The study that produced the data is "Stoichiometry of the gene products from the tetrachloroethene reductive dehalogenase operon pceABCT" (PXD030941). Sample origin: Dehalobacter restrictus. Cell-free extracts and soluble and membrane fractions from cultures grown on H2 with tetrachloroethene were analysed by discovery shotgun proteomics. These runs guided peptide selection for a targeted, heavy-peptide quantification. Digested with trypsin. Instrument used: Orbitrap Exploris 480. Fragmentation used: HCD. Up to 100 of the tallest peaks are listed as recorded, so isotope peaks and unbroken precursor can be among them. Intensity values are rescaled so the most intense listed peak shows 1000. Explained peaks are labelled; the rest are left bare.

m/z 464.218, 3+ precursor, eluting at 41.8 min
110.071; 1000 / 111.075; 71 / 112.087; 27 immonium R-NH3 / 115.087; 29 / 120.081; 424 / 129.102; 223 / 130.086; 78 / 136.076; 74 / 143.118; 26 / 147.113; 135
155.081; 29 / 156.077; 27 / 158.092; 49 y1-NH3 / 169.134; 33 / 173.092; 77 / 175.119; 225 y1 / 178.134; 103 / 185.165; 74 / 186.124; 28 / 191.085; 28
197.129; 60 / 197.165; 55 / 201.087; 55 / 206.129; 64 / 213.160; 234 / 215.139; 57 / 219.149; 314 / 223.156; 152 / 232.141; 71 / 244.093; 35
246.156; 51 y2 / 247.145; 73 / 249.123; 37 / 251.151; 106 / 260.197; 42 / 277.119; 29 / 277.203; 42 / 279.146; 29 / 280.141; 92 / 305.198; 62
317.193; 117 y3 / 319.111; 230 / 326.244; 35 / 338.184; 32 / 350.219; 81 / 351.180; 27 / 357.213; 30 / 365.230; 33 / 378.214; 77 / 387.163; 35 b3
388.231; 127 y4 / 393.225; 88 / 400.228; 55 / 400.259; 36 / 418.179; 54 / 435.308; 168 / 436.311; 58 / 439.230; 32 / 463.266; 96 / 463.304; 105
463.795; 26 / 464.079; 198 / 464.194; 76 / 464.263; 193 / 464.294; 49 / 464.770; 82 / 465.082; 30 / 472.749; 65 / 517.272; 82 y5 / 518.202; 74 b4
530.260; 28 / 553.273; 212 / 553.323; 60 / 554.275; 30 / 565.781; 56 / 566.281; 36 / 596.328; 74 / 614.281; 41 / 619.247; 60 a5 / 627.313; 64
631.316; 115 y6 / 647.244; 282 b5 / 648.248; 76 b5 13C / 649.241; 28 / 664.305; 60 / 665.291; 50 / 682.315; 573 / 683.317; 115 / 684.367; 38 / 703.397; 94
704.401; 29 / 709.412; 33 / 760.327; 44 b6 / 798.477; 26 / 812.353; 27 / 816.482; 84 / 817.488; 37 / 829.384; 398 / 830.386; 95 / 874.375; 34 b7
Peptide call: DRDMEINEAAAR
Estimated probability: 90%
Alternatives: none close
Elemental formula: C54H91N19O22S; Theoretical neutral mass: 1389.6307 Da; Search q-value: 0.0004
Further peaks fit a co-eluting peptide: VFENTYR, 2+, precursor 464.73. Ions: 247.145: b2, 338.184: y2, 439.230: y3, 553.273: y4, 682.315: y5, 829.384: y6